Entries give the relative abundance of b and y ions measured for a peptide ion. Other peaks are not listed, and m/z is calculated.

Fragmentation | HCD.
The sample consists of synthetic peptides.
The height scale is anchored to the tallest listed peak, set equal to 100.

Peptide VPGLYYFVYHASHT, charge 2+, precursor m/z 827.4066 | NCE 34
mz: 197.128, abundance: 39, annotation: b2
mz: 254.150, abundance: 100, annotation: b3
mz: 257.124, abundance: 72, annotation: y2
mz: 344.156, abundance: 56, annotation: y3
mz: 367.234, abundance: 41, annotation: b4
mz: 415.194, abundance: 54, annotation: y4
mz: 481.230, abundance: 8, annotation: y8^2
mz: 530.297, abundance: 21, annotation: b5
mz: 552.253, abundance: 87, annotation: y5
mz: 562.762, abundance: 8, annotation: y9^2
mz: 620.313, abundance: 5, annotation: b10^2
mz: 644.293, abundance: 13, annotation: y10^2
mz: 655.832, abundance: 3, annotation: b11^2
mz: 693.361, abundance: 13, annotation: b6
mz: 700.835, abundance: 7, annotation: y11^2
mz: 715.316, abundance: 87, annotation: y6
mz: 729.346, abundance: 5, annotation: y12^2
mz: 767.878, abundance: 3, annotation: b13^2
mz: 777.872, abundance: 46, annotation: y13^2
mz: 814.384, abundance: 54, annotation: y7
mz: 840.429, abundance: 28, annotation: b7
mz: 939.497, abundance: 7, annotation: b8
mz: 961.453, abundance: 84, annotation: y8
mz: 1102.561, abundance: 5, annotation: b9
mz: 1124.516, abundance: 89, annotation: y9
mz: 1239.620, abundance: 5, annotation: b10
mz: 1287.579, abundance: 72, annotation: y10
mz: 1310.657, abundance: 10, annotation: b11
mz: 1397.689, abundance: 5, annotation: b12
mz: 1400.663, abundance: 8, annotation: y11
mz: 1457.685, abundance: 36, annotation: y12
mz: 1554.738, abundance: 7, annotation: y13

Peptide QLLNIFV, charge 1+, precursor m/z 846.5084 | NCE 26
mz: 242.150, abundance: 30, annotation: b2
mz: 265.155, abundance: 16, annotation: y2
mz: 355.234, abundance: 45, annotation: b3
mz: 378.239, abundance: 7, annotation: y3
mz: 469.277, abundance: 100, annotation: b4
mz: 492.282, abundance: 9, annotation: y4
mz: 582.361, abundance: 95, annotation: b5
mz: 605.366, abundance: 9, annotation: y5
mz: 718.450, abundance: 4, annotation: y6
mz: 729.429, abundance: 38, annotation: b6

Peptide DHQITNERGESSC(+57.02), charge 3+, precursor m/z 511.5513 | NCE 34
mz: 179.048, abundance: 100, annotation: y1
mz: 253.093, abundance: 49, annotation: b2
mz: 266.081, abundance: 10, annotation: y2
mz: 298.145, abundance: 2, annotation: b5^2
mz: 353.113, abundance: 1, annotation: y3
mz: 381.152, abundance: 23, annotation: b3
mz: 494.236, abundance: 9, annotation: b4
mz: 497.739, abundance: 3, annotation: b8^2
mz: 526.249, abundance: 3, annotation: b9^2
mz: 590.771, abundance: 14, annotation: b10^2
mz: 595.283, abundance: 1, annotation: b5
mz: 634.287, abundance: 15, annotation: b11^2
mz: 677.803, abundance: 8, annotation: b12^2

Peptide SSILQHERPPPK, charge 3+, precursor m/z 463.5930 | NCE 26
mz: 147.113, abundance: 5, annotation: y1
mz: 175.071, abundance: 17, annotation: b2
mz: 244.166, abundance: 2, annotation: y2
mz: 288.155, abundance: 6, annotation: b3
mz: 297.690, abundance: 1, annotation: y5^2
mz: 341.218, abundance: 2, annotation: y3
mz: 362.211, abundance: 3, annotation: y6^2
mz: 401.239, abundance: 2, annotation: b4
mz: 430.741, abundance: 22, annotation: y7^2
mz: 438.271, abundance: 12, annotation: y4
mz: 476.254, abundance: 4, annotation: b8^2
mz: 494.770, abundance: 21, annotation: y8^2
mz: 524.780, abundance: 5, annotation: b9^2
mz: 551.312, abundance: 100, annotation: y9^2
mz: 573.307, abundance: 6, annotation: b10^2
mz: 594.372, abundance: 4, annotation: y5
mz: 607.854, abundance: 85, annotation: y10^2
mz: 621.833, abundance: 3, annotation: b11^2
mz: 651.370, abundance: 27, annotation: y11^2
mz: 666.357, abundance: 1, annotation: b6
mz: 723.415, abundance: 6, annotation: y6
mz: 860.474, abundance: 10, annotation: y7
mz: 988.532, abundance: 1, annotation: y8

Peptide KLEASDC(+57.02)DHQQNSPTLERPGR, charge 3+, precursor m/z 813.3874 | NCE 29
mz: 175.119, abundance: 12, annotation: y1
mz: 232.140, abundance: 7, annotation: y2
mz: 242.186, abundance: 15, annotation: b2
mz: 243.151, abundance: 9, annotation: y4^2
mz: 329.193, abundance: 20, annotation: y3
mz: 371.229, abundance: 10, annotation: b3
mz: 463.264, abundance: 7, annotation: y8^2
mz: 485.294, abundance: 6, annotation: y4
mz: 644.325, abundance: 8, annotation: b6
mz: 691.860, abundance: 9, annotation: y12^2
mz: 757.320, abundance: 6, annotation: b13^2
mz: 760.390, abundance: 100, annotation: y13^2
mz: 804.356, abundance: 10, annotation: b7
mz: 897.919, abundance: 35, annotation: y15^2
mz: 919.383, abundance: 19, annotation: b8
mz: 925.521, abundance: 6, annotation: y8
mz: 955.432, abundance: 18, annotation: y16^2
mz: 998.948, abundance: 40, annotation: y17^2
mz: 1034.467, abundance: 60, annotation: y18^2
mz: 1098.988, abundance: 94, annotation: y19^2
mz: 1155.530, abundance: 55, annotation: y20^2

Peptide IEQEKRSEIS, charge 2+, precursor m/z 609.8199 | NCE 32
mz: 106.050, abundance: 17, annotation: y1
mz: 219.134, abundance: 11, annotation: y2
mz: 243.134, abundance: 55, annotation: b2
mz: 371.193, abundance: 19, annotation: b3
mz: 435.209, abundance: 9, annotation: y4
mz: 436.235, abundance: 9, annotation: b7^2
mz: 488.757, abundance: 47, annotation: y8^2
mz: 500.235, abundance: 6, annotation: b4
mz: 500.757, abundance: 68, annotation: b8^2
mz: 553.278, abundance: 89, annotation: y9^2
mz: 557.299, abundance: 53, annotation: b9^2
mz: 591.310, abundance: 23, annotation: y5
mz: 719.405, abundance: 45, annotation: y6
mz: 784.431, abundance: 6, annotation: b6
mz: 848.447, abundance: 49, annotation: y7
mz: 871.463, abundance: 26, annotation: b7
mz: 976.506, abundance: 100, annotation: y8
mz: 1000.506, abundance: 42, annotation: b8
mz: 1105.548, abundance: 28, annotation: y9

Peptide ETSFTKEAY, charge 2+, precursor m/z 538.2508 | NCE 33
mz: 182.081, abundance: 100, annotation: y1
mz: 231.098, abundance: 12, annotation: b2
mz: 253.118, abundance: 17, annotation: y2
mz: 379.690, abundance: 4, annotation: y6^2
mz: 382.161, abundance: 4, annotation: y3
mz: 510.256, abundance: 32, annotation: y4
mz: 611.304, abundance: 59, annotation: y5
mz: 694.341, abundance: 3, annotation: b6
mz: 758.372, abundance: 16, annotation: y6
mz: 823.383, abundance: 5, annotation: b7
mz: 845.404, abundance: 20, annotation: y7
mz: 894.420, abundance: 5, annotation: b8
mz: 946.452, abundance: 2, annotation: y8

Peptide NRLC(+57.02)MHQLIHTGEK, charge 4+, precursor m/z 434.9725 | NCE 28
mz: 147.113, abundance: 7, annotation: y1
mz: 217.616, abundance: 1, annotation: y4^2
mz: 271.151, abundance: 1, annotation: b2
mz: 286.145, abundance: 4, annotation: y5^2
mz: 333.177, abundance: 5, annotation: y3
mz: 354.861, abundance: 2, annotation: y9^3
mz: 384.235, abundance: 2, annotation: b3
mz: 406.686, abundance: 4, annotation: b6^2
mz: 434.225, abundance: 16, annotation: y4
mz: 435.222, abundance: 100, annotation: b10^3
mz: 468.904, abundance: 4, annotation: b11^3
mz: 470.716, abundance: 19, annotation: b7^2
mz: 487.912, abundance: 4, annotation: b12^3
mz: 527.258, abundance: 23, annotation: b8^2
mz: 530.926, abundance: 12, annotation: b13^3
mz: 531.788, abundance: 5, annotation: y9^2
mz: 544.266, abundance: 6, annotation: b4
mz: 571.283, abundance: 5, annotation: y5
mz: 583.800, abundance: 10, annotation: b9^2
mz: 652.329, abundance: 3, annotation: b10^2
mz: 675.307, abundance: 6, annotation: b5
mz: 677.324, abundance: 1, annotation: y11^2
mz: 684.367, abundance: 2, annotation: y6
mz: 812.365, abundance: 3, annotation: b6

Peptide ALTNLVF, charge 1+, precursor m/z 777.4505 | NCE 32
mz: 185.128, abundance: 37, annotation: b2
mz: 265.155, abundance: 8, annotation: y2
mz: 286.176, abundance: 20, annotation: b3
mz: 400.219, abundance: 74, annotation: b4
mz: 513.303, abundance: 100, annotation: b5
mz: 612.372, abundance: 15, annotation: b6

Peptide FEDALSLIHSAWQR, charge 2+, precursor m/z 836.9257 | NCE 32
mz: 175.119, abundance: 13, annotation: y1
mz: 277.118, abundance: 21, annotation: b2
mz: 303.178, abundance: 7, annotation: y2
mz: 392.145, abundance: 47, annotation: b3
mz: 449.238, abundance: 4, annotation: y7^2
mz: 463.182, abundance: 28, annotation: b4
mz: 489.257, abundance: 12, annotation: y3
mz: 505.780, abundance: 2, annotation: y8^2
mz: 549.296, abundance: 14, annotation: y9^2
mz: 560.294, abundance: 15, annotation: y4
mz: 576.266, abundance: 7, annotation: b5
mz: 605.838, abundance: 7, annotation: y10^2
mz: 641.357, abundance: 15, annotation: y11^2
mz: 647.326, abundance: 48, annotation: y5
mz: 663.298, abundance: 10, annotation: b6
mz: 698.870, abundance: 11, annotation: y12^2
mz: 763.392, abundance: 5, annotation: y13^2
mz: 776.383, abundance: 6, annotation: b7
mz: 784.385, abundance: 100, annotation: y6
mz: 889.467, abundance: 2, annotation: b8
mz: 897.469, abundance: 62, annotation: y7
mz: 1010.553, abundance: 33, annotation: y8
mz: 1026.526, abundance: 6, annotation: b9
mz: 1097.585, abundance: 90, annotation: y9
mz: 1113.557, abundance: 3, annotation: b10
mz: 1184.595, abundance: 2, annotation: b11
mz: 1210.669, abundance: 24, annotation: y10
mz: 1281.706, abundance: 7, annotation: y11
mz: 1370.674, abundance: 1, annotation: b12
mz: 1396.733, abundance: 12, annotation: y12
mz: 1525.776, abundance: 1, annotation: y13